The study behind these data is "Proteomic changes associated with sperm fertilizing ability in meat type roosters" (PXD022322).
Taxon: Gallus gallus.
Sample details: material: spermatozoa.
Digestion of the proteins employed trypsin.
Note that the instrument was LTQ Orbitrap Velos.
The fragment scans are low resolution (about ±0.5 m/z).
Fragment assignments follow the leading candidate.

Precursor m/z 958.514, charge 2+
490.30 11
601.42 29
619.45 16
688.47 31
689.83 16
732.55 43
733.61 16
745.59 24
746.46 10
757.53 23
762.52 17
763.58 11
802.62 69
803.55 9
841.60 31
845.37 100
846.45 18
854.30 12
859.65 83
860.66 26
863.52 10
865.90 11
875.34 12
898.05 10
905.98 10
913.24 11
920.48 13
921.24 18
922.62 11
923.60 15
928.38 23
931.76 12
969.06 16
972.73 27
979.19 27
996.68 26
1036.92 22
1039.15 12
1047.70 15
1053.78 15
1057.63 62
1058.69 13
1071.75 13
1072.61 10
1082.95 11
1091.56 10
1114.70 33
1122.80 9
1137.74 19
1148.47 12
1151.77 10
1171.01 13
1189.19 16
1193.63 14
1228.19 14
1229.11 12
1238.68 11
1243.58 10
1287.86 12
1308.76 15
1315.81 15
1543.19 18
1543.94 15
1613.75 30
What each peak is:
| m/z | ion |
|---|---|
| 688.47 | y8 |
| 745.59 | y9 |
| 802.62 | y10 |
| 859.65 | y11 |
| 972.73 | y12 |
| 1071.75 | y13 |
| 490.30 | b5 |
| 619.45 | b6 |
| 732.55 | b7 |
| 845.37 | b8 |
| 1057.63 | b10 |
| 1114.70 | b11 |
| 1315.81 | b14 |
| 1053.78 | y13-H2O |
| 601.42 | y7 or b6-H2O |
| 733.61 | b7 13C |
| 746.46 | y9 13C |
| 803.55 | y10 13C |
| 846.45 | b8 13C |
| 860.66 | y11 13C |
| 1058.69 | b10 13C |
| 1072.61 | y13 13C |
First choice: [Acetyl]-AAAAYELLVLGGGSGGLAGAR, 0.99
Formula: C84H138N24O27; Theoretical neutral mass: 1915.0163 Da; Intensity explained: 51%; Cleavages seen: 10 of 20; Protein: Glutathione reductase (GSR, A0A8V0Y3H0); Position in protein: 2-22; Organism: Gallus gallus